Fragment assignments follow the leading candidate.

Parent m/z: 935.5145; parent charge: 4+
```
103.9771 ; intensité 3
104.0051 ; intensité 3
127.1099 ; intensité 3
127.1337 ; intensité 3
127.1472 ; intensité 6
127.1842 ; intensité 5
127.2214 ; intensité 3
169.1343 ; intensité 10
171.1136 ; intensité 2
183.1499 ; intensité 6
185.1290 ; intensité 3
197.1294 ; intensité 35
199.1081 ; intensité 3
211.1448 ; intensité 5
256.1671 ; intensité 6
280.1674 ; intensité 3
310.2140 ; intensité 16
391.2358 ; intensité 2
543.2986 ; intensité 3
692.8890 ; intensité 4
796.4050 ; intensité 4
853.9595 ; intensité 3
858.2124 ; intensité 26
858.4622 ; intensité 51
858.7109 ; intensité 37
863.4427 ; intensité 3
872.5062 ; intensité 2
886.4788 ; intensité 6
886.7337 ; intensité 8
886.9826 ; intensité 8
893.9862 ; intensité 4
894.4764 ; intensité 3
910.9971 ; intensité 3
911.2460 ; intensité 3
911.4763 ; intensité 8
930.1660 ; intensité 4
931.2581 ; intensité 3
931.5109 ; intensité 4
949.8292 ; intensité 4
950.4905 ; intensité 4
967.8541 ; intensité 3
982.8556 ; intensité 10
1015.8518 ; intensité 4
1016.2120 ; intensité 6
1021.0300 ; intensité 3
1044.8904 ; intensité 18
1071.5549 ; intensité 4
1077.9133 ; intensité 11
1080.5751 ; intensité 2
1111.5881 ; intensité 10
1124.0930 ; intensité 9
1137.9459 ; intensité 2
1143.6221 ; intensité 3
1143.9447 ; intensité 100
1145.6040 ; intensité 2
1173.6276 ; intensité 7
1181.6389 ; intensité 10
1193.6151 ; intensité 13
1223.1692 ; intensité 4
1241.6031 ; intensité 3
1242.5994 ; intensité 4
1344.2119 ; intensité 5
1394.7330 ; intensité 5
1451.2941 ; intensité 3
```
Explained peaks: 872.51 y8; 692.89 y13²⁺; 858.46 y16²⁺ +TTE; 893.99 y17²⁺ +A; 911.48 y25³⁺; 949.83 y26³⁺ +D; 982.86 y27³⁺ +V; 1044.89 y29³⁺ +SV; 1077.91 y30³⁺ +V; 1111.59 y31³⁺ +T; 1143.94 y32³⁺ +P; 858.21 y32⁴⁺; 1181.64 y33³⁺ +I; 886.48 y33⁴⁺; 197.13 b2 +VP; 310.21 b3 +I; 894.48 b25³⁺; 1021.03 y19-NH3²⁺; 169.13 a2; 931.26 p-NH3⁴⁺; 171.11 GL internal; 183.15 PI-CO internal; 185.13 AI internal; 199.11 PT internal; 211.14 PI internal; 886.73 y33⁴⁺ iso1; 886.98 y33⁴⁺ iso2; 931.51 p-NH3⁴⁺ iso1
Best hit: VPIPTVSVVDFTAILERDATTEGLRADLKEAAQGR [90%]
PTMs: none; Mass error: +9.0 ppm; Matched intensity: 67%; Bond coverage: 13 of 34; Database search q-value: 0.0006; Protein match: Glyceraldehyde-3-phosphate dehydrogenase (gap-1, Q72EL3); Observed mass: 3738.029 Da; Order not fixed by the main ion series: V1-P2, S7-V8, F11-D18, T20-E22, G23-R25, A26-D27, L28-R35

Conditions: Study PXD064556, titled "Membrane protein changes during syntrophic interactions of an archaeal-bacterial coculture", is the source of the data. Species in the dataset: Nitratidesulfovibrio vulgaris str. Hildenborough and Methanococcus maripaludis S2. Sample conditions: material: whole cells; medium: CCMA medium, anaerobic, 37 °C; time: stationary phase. Proteolysis: trypsin. Instrument and fragmentation method: Orbitrap Exploris 480, HCD.